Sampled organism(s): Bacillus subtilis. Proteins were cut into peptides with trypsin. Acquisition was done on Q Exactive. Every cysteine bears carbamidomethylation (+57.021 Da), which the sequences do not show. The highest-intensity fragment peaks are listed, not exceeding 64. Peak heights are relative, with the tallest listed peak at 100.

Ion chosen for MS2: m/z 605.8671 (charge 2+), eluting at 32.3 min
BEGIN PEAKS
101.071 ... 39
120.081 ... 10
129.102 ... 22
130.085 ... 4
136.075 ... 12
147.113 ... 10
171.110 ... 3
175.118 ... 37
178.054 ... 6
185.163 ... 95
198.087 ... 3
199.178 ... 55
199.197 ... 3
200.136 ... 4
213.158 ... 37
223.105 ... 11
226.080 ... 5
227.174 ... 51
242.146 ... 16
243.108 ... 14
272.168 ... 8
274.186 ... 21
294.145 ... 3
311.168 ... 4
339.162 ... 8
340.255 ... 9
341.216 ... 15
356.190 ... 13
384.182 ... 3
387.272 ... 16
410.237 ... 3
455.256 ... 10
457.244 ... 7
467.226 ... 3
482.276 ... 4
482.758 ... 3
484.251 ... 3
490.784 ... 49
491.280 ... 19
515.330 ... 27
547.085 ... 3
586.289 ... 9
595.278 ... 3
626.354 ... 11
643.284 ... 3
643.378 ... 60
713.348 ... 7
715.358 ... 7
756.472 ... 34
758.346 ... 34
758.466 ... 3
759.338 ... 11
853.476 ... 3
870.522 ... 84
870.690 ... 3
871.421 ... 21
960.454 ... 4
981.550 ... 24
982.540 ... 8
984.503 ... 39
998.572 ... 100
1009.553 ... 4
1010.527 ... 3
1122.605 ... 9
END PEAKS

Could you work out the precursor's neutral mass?
1209.720 Da, from (m/z − 1.00728) × 2.

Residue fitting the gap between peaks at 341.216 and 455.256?
Spacing 114.040 -> asparagine (N), residue mass 114.043.

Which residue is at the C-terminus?
Arginine, i.e. R.

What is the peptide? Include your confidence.
VIQNIQQIVR
Estimated probability: 99%

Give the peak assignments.
y8 at 998.572; a2 at 185.163; y7 at 870.522; y5 at 643.378; Q immonium at 101.071; y1 at 175.118; b2 at 213.158; y6 at 756.472; y4 at 515.330; y8-NH3 at 981.550; y2 at 274.186; y8-NH3++ at 491.280; y3 at 387.272; int. IQ at 242.146; b3 at 341.216; int. QN at 243.108; int. IQN at 356.190; y5-NH3 at 626.354; b4 at 455.256; int. QNIQ at 484.251; y7-NH3 at 853.476

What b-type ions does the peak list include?
b2, b3 and b4.

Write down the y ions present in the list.
y1, y2, y3, y4, y5, y6, y7 and y8.